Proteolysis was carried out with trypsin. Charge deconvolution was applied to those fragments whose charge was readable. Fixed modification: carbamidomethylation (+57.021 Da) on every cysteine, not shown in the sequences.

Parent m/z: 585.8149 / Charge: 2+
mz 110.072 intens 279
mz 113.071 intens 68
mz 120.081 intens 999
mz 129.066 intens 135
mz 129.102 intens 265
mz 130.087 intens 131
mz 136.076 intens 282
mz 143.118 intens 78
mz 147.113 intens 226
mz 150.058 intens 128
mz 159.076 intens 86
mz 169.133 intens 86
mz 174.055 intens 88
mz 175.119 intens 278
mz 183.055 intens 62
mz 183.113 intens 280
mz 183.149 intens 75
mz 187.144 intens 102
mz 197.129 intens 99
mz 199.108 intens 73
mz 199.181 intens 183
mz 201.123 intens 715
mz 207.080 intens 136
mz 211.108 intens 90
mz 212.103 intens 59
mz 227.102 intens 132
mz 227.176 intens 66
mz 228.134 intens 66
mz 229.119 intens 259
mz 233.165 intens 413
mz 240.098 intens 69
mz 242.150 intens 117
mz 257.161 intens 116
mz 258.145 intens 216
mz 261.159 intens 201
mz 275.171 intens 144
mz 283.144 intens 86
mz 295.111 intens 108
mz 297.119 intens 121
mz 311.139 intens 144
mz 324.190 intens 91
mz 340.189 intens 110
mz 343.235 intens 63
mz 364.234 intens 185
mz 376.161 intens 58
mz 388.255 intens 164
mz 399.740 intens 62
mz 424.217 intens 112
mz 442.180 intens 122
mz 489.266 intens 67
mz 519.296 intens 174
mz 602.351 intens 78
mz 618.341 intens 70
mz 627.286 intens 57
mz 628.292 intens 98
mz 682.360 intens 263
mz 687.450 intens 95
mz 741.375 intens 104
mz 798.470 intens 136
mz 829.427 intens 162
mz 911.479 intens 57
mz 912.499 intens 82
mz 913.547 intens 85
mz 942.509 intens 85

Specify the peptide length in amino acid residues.
The peptide is 9 residues long.

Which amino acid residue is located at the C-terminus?
Lysine [K].

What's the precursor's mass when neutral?
Evaluating 2 × (m/z − 1.00728) gives 1169.615 Da.

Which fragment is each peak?
120.081 imm(F), 129.102 y1-H2O, 130.087 y1-NH3, 136.076 imm(Y), 147.113 y1, 201.123 a2, 211.108 b2-H2O, 229.119 b2, 233.165 int. LF-CO, 242.150 int. LQ, 257.161 y2-H2O, 258.145 y2-NH3, 261.159 int. LF, 275.171 y2, 283.144 int. FY-CO, 295.111 int. YM, 311.139 int. FY, 324.190 b3-H2O, 388.255 y3, 442.180 int. FYM, 489.266 b4, 519.296 y4, 682.360 y5, 829.427 y6, 942.509 y7

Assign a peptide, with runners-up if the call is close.
EVLFYMLQK 99%

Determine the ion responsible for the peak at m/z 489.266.
Ion b4 is the peak at m/z 489.266: the first 4 residues (EVLF), charge 1+.